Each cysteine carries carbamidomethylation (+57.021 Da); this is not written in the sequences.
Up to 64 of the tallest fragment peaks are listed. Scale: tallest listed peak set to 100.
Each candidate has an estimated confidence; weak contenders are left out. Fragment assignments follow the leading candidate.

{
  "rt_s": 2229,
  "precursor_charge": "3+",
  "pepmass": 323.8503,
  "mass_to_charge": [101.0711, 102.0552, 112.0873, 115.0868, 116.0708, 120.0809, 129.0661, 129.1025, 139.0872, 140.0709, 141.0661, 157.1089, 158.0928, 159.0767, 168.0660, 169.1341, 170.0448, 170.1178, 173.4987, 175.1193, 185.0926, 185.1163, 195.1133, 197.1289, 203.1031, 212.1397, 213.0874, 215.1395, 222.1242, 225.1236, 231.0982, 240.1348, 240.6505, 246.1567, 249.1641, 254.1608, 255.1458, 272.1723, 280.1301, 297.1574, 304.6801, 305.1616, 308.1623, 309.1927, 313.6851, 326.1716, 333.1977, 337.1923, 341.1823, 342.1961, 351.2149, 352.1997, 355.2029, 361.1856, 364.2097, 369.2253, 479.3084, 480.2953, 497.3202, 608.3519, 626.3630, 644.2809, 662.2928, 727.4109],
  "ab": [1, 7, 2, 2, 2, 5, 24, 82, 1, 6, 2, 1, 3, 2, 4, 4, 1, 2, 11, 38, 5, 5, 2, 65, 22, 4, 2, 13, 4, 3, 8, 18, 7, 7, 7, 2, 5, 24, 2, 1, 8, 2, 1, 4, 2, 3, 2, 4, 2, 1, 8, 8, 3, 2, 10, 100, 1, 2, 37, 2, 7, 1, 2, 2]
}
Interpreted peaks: 175.1193 (y1), 272.1723 (y2), 369.2253 (y3), 185.1163 (y3(2+)), 497.3202 (y4), 249.1641 (y4(2+)), 626.3630 (y5), 313.6851 (y5(2+)), 727.4109 (y6), 364.2097 (y6(2+)), 157.1089 (y1-H2O), 158.0928 (y1-NH3), 254.1608 (y2-H2O), 255.1458 (y2-NH3), 351.2149 (y3-H2O), 352.1997 (y3-NH3), 479.3084 (y4-H2O), 480.2953 (y4-NH3), 240.6505 (y4-NH3(2+)), 608.3519 (y5-H2O), 304.6801 (y5-H2O(2+)), 355.2029 (y6-H2O(2+)), 225.1236 (b2-H2O), 326.1716 (b3-H2O), 102.0552 (a1), 215.1395 (a2), 195.1133 (int. PP), 203.1031 (int. TE-CO), 213.0874 (int. TE-H2O), 231.0982 (int. TE), 112.0873 (R-NH3 immonium)
Candidates, best first: {"EITEKPPR": "99%"}
Modified residues: none
Elemental formula: C42H72N12O14
Precursor error: -0.0 ppm
Matched intensity: 56%
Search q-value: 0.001
Precursor neutral mass: 968.529 Da
Cleavage: one end was not made by the enzyme

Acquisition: Derived from Homo sapiens. Recorded for this sample: material: recombinant acetylated p53 with Sirt1; genotype: p53 wild type (tetrameric), acetylated by p300; treatment: Sirt1 deacetylation with NAD+; time: 0 min after Sirt1 addition; extract: ArgC digest. Frag. method: HCD.